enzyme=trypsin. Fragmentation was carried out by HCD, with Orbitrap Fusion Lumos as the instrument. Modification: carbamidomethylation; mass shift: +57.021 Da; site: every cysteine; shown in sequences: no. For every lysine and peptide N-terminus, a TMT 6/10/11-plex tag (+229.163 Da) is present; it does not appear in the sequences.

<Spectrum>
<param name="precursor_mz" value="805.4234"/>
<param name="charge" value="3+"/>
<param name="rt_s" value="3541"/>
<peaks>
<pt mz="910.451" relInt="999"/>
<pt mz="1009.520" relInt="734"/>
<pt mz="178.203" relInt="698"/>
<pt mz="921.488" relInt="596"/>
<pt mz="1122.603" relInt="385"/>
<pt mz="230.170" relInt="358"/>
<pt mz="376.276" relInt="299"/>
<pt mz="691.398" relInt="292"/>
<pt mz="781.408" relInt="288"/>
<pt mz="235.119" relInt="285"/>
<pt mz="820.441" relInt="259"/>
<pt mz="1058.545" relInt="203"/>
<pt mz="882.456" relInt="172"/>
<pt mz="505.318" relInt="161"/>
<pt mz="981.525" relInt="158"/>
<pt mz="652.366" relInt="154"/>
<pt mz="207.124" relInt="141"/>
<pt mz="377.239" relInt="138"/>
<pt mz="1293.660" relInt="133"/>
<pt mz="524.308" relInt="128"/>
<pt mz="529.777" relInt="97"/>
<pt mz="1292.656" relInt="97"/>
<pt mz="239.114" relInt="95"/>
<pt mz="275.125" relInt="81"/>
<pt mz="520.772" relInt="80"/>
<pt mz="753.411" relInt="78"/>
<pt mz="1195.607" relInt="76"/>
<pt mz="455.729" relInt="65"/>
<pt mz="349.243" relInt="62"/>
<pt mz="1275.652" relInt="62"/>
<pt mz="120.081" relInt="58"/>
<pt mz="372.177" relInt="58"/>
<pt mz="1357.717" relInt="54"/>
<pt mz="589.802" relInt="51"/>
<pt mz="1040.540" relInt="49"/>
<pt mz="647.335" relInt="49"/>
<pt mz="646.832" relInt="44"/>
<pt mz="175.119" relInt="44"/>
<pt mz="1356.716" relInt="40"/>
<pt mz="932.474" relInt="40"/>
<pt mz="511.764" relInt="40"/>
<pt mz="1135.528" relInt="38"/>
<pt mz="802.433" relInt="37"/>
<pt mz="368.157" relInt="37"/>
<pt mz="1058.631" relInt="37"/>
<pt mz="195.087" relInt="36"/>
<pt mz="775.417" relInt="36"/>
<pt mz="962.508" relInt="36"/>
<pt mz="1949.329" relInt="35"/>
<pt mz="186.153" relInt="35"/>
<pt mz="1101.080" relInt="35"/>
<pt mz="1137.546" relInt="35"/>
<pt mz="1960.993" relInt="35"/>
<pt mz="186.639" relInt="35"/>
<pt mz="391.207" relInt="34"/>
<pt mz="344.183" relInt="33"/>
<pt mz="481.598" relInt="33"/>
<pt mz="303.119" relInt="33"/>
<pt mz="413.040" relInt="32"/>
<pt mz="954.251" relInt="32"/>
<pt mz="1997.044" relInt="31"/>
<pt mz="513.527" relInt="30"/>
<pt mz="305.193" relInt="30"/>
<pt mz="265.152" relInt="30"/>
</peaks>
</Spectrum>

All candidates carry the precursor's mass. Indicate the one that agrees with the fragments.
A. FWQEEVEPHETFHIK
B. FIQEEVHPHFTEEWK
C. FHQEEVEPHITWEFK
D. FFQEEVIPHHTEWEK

The answer is D.

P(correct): 99%
Peaks accounted for:
120.081,imm F
207.124,int PH-28
230.170,whole tag
235.119,int PH
239.114,int HT
275.125,int HH
349.243,a(1)
368.157,int HTE
372.177,int PHH
376.276,y(1)
377.239,b(1)
505.318,y(2)
520.772,y(6)-18^2
524.308,b(2)
529.777,y(6)^2
646.832,y(8)^2
647.335,y(8)^2 iso1
652.366,b(3)
691.398,y(3)
753.411,a(4)
781.408,b(4)
802.433,y(4)-18
820.441,y(4)
882.456,a(5)
910.451,b(5)
921.488,y(5)
981.525,a(6)
1009.520,b(6)
1040.540,y(6)-18
1058.545,y(6)
1122.603,b(7)
1195.607,y(7)
1292.656,y(8)
1293.660,y(8) iso1
1356.716,b(9)
1357.717,b(9) iso1